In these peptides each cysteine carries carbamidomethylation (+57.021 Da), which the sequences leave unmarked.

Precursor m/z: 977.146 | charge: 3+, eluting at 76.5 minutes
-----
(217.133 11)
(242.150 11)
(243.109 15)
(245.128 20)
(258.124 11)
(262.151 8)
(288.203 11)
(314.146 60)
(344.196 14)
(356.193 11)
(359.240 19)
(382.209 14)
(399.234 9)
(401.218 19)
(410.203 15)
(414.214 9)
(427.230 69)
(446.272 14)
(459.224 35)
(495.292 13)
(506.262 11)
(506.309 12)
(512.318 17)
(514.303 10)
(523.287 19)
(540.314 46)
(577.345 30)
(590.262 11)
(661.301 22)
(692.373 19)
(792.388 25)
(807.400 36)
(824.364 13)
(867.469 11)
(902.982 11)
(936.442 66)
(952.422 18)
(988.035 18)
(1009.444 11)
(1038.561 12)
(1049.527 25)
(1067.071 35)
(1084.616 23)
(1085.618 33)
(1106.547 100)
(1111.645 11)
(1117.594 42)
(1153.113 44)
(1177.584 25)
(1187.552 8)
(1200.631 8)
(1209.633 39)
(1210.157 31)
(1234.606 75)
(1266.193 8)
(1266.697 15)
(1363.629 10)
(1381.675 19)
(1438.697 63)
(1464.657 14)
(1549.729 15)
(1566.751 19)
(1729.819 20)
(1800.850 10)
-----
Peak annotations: y2 +IR (288.203); y3 +A (359.240); y4 +F (506.309); y5 +A (577.345); y6 +D (692.373); y7 +D (807.400); y8 +E (936.442); y9 +L (1049.527); y10 +G (1106.547); y11 +A (1177.584); y12 +G (1234.606); y13 +F (1381.675); y14 +G (1438.697); y15 +Q (1566.751); y16 +Y (1729.819); y17 +A (1800.850); b3 +ANQ (314.146); b4 +L (427.230); b5 +L (540.314); y15-NH3 (1549.729); b4-NH3 (410.203); b5-NH3 (523.287); a4 (399.234); a5 (512.318); int PF-CO (217.133); int QL (242.150); int NQ (243.109); int PF (245.128); int PFV (344.196); int NQL (356.193); int PFVD (459.224); int PFVDM (590.262); int PFVDMA (661.301)
First choice: ANQLLPFVDMAYQGFGAGLEDDAFAIR
Confidence in the match: very strong
PTMs: none
Molecular formula: C133H197N33O40S
Calculated mass: 2928.4116 Da
Intensity explained: 63%
Backbone bonds with an ion: 19 of 26
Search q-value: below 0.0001
Protein: Aspartate/tyrosine/aromatic aminotransferase (tyrB2, Q0K2A2)
Position in protein: 203-229
Species: Cupriavidus necator
Neutral mass: 2928.416 Da
Residues the ladder does not order: A1-Q3, P6-M10, I26-R27

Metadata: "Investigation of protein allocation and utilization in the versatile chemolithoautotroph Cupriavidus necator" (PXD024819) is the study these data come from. The biological source of the sample is Cupriavidus necator H16. The study asks how the chemolithoautotroph Cupriavidus necator H16 allocates its proteome across growth conditions. Cells were grown in chemostats limited by fructose, formate, succinate or ammonium, with the dilution (growth) rate raised stepwise from 0.05 to 0.25 per hour. Steady-state proteomes were quantified label-free and used to constrain a resource balance analysis model. Bead-beating lysis in urea/TEAB, DTT reduction, chloroacetamide alkylation, Lys-C and trypsin digestion, SPE cleanup; nanoLC C18 (50 cm) 90 min gradient on Q Exactive HF, data-dependent top-8 acquisition, label-free. Experimental condition: strain: H16 (DSM 428); genome: GCA_000009285.2; material: whole cells; setting: chemostat steady state; medium: minimal medium, ammonium limitation (fructose carbon source); dilution rate: 0.20 per hour. Proteolysis was carried out with trypsin. The instrument in this experiment was Q Exactive HF; ions were fragmented by HCD.